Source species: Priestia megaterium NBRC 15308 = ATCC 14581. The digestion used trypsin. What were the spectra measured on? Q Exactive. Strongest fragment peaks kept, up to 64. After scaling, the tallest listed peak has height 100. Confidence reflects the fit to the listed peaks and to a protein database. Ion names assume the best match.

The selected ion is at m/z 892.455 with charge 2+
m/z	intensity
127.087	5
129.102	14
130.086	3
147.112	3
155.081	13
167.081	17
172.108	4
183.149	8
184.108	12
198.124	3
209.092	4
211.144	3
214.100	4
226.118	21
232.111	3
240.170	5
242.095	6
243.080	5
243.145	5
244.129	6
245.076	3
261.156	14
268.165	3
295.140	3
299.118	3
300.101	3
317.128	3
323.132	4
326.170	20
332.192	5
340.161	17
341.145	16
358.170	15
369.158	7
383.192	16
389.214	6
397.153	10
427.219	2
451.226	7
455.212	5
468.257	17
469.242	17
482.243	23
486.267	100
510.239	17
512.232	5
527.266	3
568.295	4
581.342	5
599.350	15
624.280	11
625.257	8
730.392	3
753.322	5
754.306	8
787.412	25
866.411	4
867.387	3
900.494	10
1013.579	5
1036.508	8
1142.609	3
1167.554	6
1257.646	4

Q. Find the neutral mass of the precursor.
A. First m/z − 1.00728, then × 2: 1782.895 Da.

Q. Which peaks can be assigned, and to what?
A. 147.112 = y1 +K | 261.156 = y2 +N | 332.192 = y3 +A | 389.214 = y4 +G | 486.267 = y5 +P | 599.350 = y6 +L | 730.392 = y7 +M | 787.412 = y8 +G | 900.494 = y9 +I | 1013.579 = y10 +L | 1257.646 = y12 +DE | 317.128 = b3 +QMG | 527.266 = b5 +PL | 129.102 = y1-H2O | 130.086 = y1-NH3 | 243.145 = y2-H2O | 244.129 = y2-NH3 | 469.242 = y5-NH3 | 242.095 = b2-H2O | 243.080 = b2-NH3 | 299.118 = b3-H2O | 300.101 = b3-NH3 | 397.153 = b4-NH3 | 510.239 = b5-NH3 | 624.280 = b6-H2O | 753.322 = b7-H2O | 754.306 = b7-NH3 | 866.411 = b8-H2O | 867.387 = b8-NH3 | 1036.508 = b10-H2O | 1167.554 = b11-H2O | 232.111 = a2 | 127.087 = internal GP-CO | 155.081 = internal GP | 183.149 = internal PL-CO | 211.144 = internal PL | 226.118 = internal PGA | 245.076 = internal DE | 268.165 = internal GPL | 326.170 = internal PLD | 340.161 = internal PGAN | 383.192 = internal GPLD | 455.212 = internal PLDE | 568.295 = internal PLDEL

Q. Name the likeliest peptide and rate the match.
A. QMGPLDELIGMLPGANK
Probability correct: 0.99

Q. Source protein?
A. Signal recognition particle protein (ffh, A0A0B6AJG7), residues 343 to 359.

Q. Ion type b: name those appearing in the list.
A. b3 and b5.

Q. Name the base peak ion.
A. Identity of m/z 486.267: y5 - the last 5 residues (PGANK), charge 1+.